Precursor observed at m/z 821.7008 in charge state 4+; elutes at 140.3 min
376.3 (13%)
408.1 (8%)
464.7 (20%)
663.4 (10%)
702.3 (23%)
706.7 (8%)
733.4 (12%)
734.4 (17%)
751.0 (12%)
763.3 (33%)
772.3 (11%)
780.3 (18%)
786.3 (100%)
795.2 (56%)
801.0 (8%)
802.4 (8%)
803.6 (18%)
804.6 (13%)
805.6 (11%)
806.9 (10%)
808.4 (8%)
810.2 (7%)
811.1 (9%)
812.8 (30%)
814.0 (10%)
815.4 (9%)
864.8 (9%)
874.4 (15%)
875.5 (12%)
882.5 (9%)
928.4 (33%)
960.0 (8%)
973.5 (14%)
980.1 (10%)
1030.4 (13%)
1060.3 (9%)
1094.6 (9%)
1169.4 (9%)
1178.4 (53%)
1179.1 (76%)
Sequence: [+229.1629]-GASLSGLLPAQTSLEYALLDAVTQQEK[+229.1629] with a sodium ion in place of a proton (+21.982 Da) (unlocalised) - weak, 40%
Precursor neutral mass: 3282.774 Da
Ions assigned:
376.3 (13%) <y1>
408.1 (8%) <unassigned>
464.7 (20%) <unassigned>
663.4 (10%) <unassigned>
702.3 (23%) <b6>
706.7 (8%) <b13(2+)>
733.4 (12%) <unassigned>
734.4 (17%) <unassigned>
751.0 (12%) <unassigned>
763.3 (33%) <b14(2+)>
772.3 (11%) <unassigned>
780.3 (18%) <unassigned>
786.3 (100%) <unassigned>
795.2 (56%) <unassigned>
801.0 (8%) <unassigned>
802.4 (8%) <unassigned>
803.6 (18%) <unassigned>
804.6 (13%) <unassigned>
805.6 (11%) <unassigned>
806.9 (10%) <unassigned>
808.4 (8%) <unassigned>
810.2 (7%) <unassigned>
811.1 (9%) <unassigned>
812.8 (30%) <unassigned>
814.0 (10%) <unassigned>
815.4 (9%) <b7>
864.8 (9%) <unassigned>
874.4 (15%) <unassigned>
875.5 (12%) <unassigned>
882.5 (9%) <unassigned>
928.4 (33%) <b8>
960.0 (8%) <unassigned>
973.5 (14%) <unassigned>
980.1 (10%) <y15(2+)>
1030.4 (13%) <y16(2+)>
1060.3 (9%) <unassigned>
1094.6 (9%) <y17(2+)>
1169.4 (9%) <y8>
1178.4 (53%) <unassigned>
1179.1 (76%) <y19(2+)>

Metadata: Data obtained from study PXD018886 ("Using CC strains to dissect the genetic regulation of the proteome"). Source species: Mus musculus. Sample conditions: material: liver; strain: Collaborative Cross inbred strains (mixed); mixed: 10 Collaborative Cross mice of both sexes plus pooled reference channel. The protein sample was treated with trypsin for digestion. Fragmentation was carried out by CID, with Orbitrap Fusion Lumos as the instrument. Expect fragment mass errors of up to 0.5 m/z.